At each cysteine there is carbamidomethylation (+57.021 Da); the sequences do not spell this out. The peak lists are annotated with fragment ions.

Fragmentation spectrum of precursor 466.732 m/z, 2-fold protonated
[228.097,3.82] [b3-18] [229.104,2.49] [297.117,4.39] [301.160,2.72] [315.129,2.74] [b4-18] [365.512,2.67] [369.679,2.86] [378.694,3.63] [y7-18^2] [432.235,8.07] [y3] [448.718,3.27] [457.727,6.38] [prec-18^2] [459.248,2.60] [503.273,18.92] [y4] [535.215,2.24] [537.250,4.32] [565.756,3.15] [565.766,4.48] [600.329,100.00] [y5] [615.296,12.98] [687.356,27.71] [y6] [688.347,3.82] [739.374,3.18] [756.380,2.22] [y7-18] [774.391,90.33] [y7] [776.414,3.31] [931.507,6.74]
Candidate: SASSPAAWR (very strong)
Mods: none; Theoretical neutral mass: 931.4512 Da; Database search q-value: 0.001; Order not fixed by the main ion series: S1-A2, A7-R9

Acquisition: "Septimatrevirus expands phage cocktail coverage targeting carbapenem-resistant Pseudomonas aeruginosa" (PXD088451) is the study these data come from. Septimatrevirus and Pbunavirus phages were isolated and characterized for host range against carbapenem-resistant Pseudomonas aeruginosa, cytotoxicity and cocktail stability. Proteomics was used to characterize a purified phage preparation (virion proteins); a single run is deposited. Enzymatic digestion was performed using trypsin. The data come from timsTOF HT.